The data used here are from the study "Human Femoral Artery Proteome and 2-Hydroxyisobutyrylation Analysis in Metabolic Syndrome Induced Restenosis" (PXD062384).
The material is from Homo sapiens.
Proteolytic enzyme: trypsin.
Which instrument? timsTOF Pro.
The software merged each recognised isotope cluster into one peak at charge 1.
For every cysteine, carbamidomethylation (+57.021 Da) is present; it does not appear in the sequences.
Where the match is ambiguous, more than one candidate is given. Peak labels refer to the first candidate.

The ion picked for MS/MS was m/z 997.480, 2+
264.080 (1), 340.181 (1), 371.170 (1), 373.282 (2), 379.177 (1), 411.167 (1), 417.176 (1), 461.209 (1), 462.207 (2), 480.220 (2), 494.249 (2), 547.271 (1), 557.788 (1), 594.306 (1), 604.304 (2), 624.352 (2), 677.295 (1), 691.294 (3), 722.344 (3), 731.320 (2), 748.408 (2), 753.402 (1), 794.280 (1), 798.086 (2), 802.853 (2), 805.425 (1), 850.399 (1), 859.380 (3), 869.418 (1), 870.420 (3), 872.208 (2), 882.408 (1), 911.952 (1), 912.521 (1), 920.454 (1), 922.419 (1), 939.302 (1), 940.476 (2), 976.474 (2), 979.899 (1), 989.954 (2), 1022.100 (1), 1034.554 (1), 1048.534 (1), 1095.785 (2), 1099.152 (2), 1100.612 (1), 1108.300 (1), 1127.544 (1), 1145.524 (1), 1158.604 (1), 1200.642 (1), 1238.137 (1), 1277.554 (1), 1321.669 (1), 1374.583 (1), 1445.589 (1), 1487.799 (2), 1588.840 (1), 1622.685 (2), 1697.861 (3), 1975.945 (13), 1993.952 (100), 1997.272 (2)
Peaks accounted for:
373.282  y(3) +LIK
920.454  y(15)^2
379.177  b(4)
480.220  b(5) +T
722.344  b(7) +IE
869.418  b(8) +F
1145.524  b(10) +FE
462.207  b(5)-H2O
859.380  b(15)-NH3^2
1993.952  prec
ID: PGSHTIEFFEMCANLIK [likely]